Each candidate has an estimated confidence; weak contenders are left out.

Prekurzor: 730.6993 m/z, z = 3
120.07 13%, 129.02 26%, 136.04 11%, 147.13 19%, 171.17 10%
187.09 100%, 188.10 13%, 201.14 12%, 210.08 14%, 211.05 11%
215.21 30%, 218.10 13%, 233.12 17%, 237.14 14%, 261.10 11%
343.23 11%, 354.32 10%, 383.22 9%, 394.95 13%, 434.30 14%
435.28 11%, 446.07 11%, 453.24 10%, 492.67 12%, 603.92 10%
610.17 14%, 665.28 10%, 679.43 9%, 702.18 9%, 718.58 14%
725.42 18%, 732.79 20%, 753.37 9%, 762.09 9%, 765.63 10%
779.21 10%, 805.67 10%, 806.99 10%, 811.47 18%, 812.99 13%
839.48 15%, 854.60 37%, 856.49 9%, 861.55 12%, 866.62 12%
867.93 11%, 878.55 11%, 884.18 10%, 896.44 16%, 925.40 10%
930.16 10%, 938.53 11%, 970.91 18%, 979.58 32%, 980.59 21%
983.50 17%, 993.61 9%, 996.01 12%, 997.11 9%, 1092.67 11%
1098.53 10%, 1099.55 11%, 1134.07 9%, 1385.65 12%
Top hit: TLQIIHVSEADSGNYQCIAK
Match confidence: 0.99
Theoretical neutral mass: 2189.0787 Da; Precursor error: -1.2 ppm; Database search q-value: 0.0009; Species: Homo sapiens; Precursor neutral mass: 2189.076 Da; Order taken from the database: T1-L2, H6-V7, S8-A10, Y15-Q16, C17-I18
Fragment assignments: {"187.09": "a2", "979.58": "y18-H2O++", "215.21": "b2", "147.13": "y1", "725.42": "y6", "811.47": "y15++", "983.50": "y9", "896.44": "y8", "839.48": "y7", "434.30": "y4", "218.10": "y2", "1385.65": "y13", "201.14": "y2-NH3", "343.23": "b3", "867.93": "y16++", "136.04": "imm Y", "1092.67": "b10", "1098.53": "y10", "993.61": "a9"}

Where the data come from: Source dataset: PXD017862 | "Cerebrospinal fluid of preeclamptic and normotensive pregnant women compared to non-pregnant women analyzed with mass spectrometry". Organism(s): Homo sapiens. Proteolysis: trypsin. Fragmentation was carried out by HCD, with Orbitrap Fusion Lumos as the instrument. MS2 resolution: low (0.5 m/z tolerance).